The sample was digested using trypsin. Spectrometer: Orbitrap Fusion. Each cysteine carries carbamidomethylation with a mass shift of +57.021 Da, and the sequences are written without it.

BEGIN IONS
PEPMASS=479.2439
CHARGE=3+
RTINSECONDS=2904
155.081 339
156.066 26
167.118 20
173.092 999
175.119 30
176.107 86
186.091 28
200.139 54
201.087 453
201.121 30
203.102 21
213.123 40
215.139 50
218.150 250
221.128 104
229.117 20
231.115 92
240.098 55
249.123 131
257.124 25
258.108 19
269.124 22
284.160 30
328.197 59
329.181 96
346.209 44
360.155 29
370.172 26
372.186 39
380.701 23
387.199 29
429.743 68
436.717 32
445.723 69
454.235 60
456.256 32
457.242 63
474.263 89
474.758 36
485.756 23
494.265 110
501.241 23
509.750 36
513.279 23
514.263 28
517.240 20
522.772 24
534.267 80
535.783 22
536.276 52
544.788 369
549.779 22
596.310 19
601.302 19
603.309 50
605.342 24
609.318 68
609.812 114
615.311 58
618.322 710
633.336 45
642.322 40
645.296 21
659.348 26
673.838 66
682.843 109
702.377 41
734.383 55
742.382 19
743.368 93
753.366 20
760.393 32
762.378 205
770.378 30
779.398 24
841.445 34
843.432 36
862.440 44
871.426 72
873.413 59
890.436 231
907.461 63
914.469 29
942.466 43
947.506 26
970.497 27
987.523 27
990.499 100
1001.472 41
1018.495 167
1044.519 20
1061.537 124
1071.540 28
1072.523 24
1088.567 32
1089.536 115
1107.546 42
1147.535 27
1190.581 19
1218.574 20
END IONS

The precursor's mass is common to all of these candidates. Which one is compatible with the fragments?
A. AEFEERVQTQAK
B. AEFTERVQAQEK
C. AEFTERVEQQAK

C.

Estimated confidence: very strong, 99%
Fragment annotation: y2+ = 218.150 | y3+ = 346.209 | y4+ = 474.263 | y5+ = 603.309 | y6+ = 702.377 | y7++ = 429.743 | y8+ = 987.523 | y8++ = 494.265 | y9+ = 1088.567 | y9++ = 544.788 | y10++ = 618.322 | y11++ = 682.843 | b2+ = 201.087 | b10+ = 1218.574 | y2-H2O+ = 200.139 | y2-NH3+ = 201.121 | y3-H2O+ = 328.197 | y3-NH3+ = 329.181 | y4-H2O+ = 456.256 | y4-NH3+ = 457.242 | y7-NH3+ = 841.445 | y8-NH3+ = 970.497 | y8-NH3++ = 485.756 | y9-NH3+ = 1071.540 | y9-H2O++ = 535.783 | y9-NH3++ = 536.276 | y10-H2O++ = 609.318 | y10-NH3++ = 609.812 | y11-H2O++ = 673.838 | a2+ = 173.092 | a10+ = 1190.581 | internal FT-CO = 221.128 | internal VE = 229.117 | internal FT-H2O = 231.115 | internal EQ-H2O = 240.098 | internal FT = 249.123 | internal QQ = 257.124 | internal EQ = 258.108 | internal TER = 387.199 | internal RVEQ = 513.279 | internal ERVE = 514.263 | internal FTER = 534.267